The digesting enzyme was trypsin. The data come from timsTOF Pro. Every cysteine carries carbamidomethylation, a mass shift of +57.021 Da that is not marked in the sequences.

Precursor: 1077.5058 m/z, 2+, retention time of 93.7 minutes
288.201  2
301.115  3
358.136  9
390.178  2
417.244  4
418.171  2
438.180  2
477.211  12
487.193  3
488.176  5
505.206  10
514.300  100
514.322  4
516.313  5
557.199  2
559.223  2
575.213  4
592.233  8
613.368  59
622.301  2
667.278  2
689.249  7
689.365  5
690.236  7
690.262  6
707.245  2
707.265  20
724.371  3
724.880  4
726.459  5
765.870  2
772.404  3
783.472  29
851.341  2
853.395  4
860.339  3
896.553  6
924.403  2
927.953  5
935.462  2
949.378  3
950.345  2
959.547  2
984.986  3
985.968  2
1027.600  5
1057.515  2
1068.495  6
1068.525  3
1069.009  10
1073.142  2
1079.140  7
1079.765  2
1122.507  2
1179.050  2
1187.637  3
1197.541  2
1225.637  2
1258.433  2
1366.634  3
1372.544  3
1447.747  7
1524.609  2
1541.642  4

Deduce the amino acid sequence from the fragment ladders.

The precursor appears at m/z 1077.5058 with charge 2+; its neutral mass is 2152.997 Da.

y series (read from the C-terminus; start 19.018, water plus a proton):
y2 288.201: +269.183 = possibly L/I + R
y3 417.244: +129.043 = E
y4 514.300: +97.056 = P
y5 613.368: +99.068 = V
y6 726.459: +113.091 = L/I
y7 783.472: +57.013 = G
y8 896.553: +113.081 = L/I
y9 1027.600: +131.047 = M
y10 1187.637: +160.037 = C(+57.02)
y12 1447.747: +260.110 = possibly L/I + M(+15.99), or P + Y
The last y ion falls 706.26 short of MH+, which corresponds to a stretch of undetermined residues

Beginning at a proton (1.007), read the b ions from the N-terminus:
b ion 301.115: +300.108 = possibly H + Y, or N + W
b ion 358.136: +57.021 = G
b ion 505.206: +147.070 = F
b ion 592.233: +87.027 = S
b ion 707.265: +115.032 = D
b ion 1258.433: +551.168 = a stretch of undetermined residues
b ion 1541.642: +283.209 = a stretch of undetermined residues

Sequence with mass gaps: [300.108]GFSD[260.110]CMLGLVPE[269.183]. L = Leu or Ile.

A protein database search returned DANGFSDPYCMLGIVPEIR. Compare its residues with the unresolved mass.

300.108 Da is DAN, whose residues add up to 300.107.
260.110 Da is PY, whose residues add up to 260.116.
269.183 Da is IR, whose residues add up to 269.185.
Peptide mass: 2152.992 Da (calculated).

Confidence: 0.99
Identified fragments:
- y2, 288.201
- b3, 301.115
- b4, 358.136
- internal ANGF, 390.178
- y3, 417.244
- a5, 477.211
- b5-H2O, 487.193
- b5-NH3, 488.176
- b5, 505.206
- y4, 514.300
- b6-NH3, 575.213
- b6, 592.233
- y5, 613.368
- b7-H2O, 689.249
- b7-NH3, 690.236
- b7, 707.265
- y12++, 724.371
- y6, 726.459
- y7, 783.472
- y8, 896.553
- b9-H2O, 949.378
- b9-NH3, 950.345
- y9, 1027.600
- precursor-H2O++, 1068.495
- precursor-NH3++, 1069.009
- y10, 1187.637
- b11, 1258.433
- y12, 1447.747
- b14-NH3, 1524.609
- b14, 1541.642